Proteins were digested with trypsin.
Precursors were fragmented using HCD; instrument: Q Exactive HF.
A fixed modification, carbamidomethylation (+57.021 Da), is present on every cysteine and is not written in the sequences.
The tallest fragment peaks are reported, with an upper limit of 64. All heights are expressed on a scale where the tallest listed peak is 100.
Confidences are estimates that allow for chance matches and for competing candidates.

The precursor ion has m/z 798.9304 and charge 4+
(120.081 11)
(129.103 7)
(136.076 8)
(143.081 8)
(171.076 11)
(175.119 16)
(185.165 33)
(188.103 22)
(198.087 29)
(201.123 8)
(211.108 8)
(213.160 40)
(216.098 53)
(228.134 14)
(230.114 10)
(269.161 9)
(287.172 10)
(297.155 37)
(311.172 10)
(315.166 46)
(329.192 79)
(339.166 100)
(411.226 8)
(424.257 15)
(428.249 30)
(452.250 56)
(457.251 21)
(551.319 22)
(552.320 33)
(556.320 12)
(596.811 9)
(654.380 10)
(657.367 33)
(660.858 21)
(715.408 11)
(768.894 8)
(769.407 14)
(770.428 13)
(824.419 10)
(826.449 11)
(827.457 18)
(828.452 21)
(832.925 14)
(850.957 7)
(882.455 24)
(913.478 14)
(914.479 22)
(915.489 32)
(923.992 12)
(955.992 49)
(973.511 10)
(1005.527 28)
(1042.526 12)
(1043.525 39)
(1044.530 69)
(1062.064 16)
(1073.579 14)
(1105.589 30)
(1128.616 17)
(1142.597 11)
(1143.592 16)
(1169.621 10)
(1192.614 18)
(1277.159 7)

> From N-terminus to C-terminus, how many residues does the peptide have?
28 amino acid residues.

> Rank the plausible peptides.
NTVLVLNTQSLVFVQTDKPM[+15.9949]YKPGQTVR
Probability correct: 0.99

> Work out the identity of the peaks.
120.081 is F immonium, 136.076 is Y immonium, 175.119 is y_1, 185.165 is int. VL-CO, 188.103 is a_2, 198.087 is b_2-H2O, 201.123 is int. TV, 213.160 is int. VL, 216.098 is b_2, 228.134 is int. LN, 230.114 is int. TQ, 287.172 is a_3, 297.155 is b_3-H2O, 315.166 is b_3, 411.226 is b_4-NH3, 428.249 is b_4, 596.811 is y_10²⁺, 657.367 is y_6, 660.858 is y_11²⁺, 768.894 is y_13²⁺, 832.925 is y_14²⁺, 882.455 is y_15²⁺, 923.992 is y_16-CH4SO²⁺, 955.992 is y_16²⁺, 1005.527 is y_17²⁺, 1062.064 is y_18²⁺, 1073.579 is y_19-CH4SO²⁺, 1105.589 is y_19²⁺, 1128.616 is y_10-CH4SO, 1169.621 is y_20²⁺, 1192.614 is y_10, 1277.159 is y_22²⁺